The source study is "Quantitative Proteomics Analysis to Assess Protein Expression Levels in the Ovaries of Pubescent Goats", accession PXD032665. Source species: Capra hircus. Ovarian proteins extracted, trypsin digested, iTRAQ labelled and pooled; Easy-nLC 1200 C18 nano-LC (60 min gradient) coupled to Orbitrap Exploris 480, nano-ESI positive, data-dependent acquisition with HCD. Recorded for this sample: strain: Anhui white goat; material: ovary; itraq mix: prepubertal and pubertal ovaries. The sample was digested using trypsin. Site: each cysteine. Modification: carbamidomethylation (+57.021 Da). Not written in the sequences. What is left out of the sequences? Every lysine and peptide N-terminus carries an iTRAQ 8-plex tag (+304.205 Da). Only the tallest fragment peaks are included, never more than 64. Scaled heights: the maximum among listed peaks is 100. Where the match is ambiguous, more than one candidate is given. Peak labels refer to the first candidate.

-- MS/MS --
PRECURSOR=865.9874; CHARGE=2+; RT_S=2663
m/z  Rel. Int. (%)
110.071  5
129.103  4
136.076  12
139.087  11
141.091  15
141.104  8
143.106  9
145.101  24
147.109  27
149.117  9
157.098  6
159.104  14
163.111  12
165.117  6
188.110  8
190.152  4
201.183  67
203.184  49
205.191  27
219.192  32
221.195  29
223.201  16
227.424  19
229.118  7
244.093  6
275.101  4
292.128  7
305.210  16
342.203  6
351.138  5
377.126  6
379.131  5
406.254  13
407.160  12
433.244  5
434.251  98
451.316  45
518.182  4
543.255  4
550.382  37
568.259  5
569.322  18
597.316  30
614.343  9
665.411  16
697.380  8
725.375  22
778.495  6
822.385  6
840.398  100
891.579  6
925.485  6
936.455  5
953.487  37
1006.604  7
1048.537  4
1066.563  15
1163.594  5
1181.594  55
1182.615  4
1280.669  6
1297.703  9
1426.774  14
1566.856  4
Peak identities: y1 451.32; y2 550.38; y3 665.41; y4 778.50; y5 891.58; y6 1006.60; b1 434.25; b2 597.32; b3 725.38; b4 840.40; b5 953.49; b6 1066.56; b7 1181.59; b8 1280.67; b4-H2O 822.39; b5-NH3 936.46; b7-H2O 1163.59; a1 406.25; a2 569.32; a3 697.38; a5 925.49; int(DL) 229.12; int(QD) 244.09; int(YQ) 292.13; int(DLL) 342.20; imm(Y) 136.08; whole tag 305.21
Likeliest peptide: EYQDLLN[Deamidated]VK
Match confidence: 99%
Runners-up: nothing close
Molecular formula: C64[13C]14H127N17[15N]2O24 | Precursor error: -6.3 ppm | Bond coverage: 8 of 8 | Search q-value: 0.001 | Stretches of unproven order: none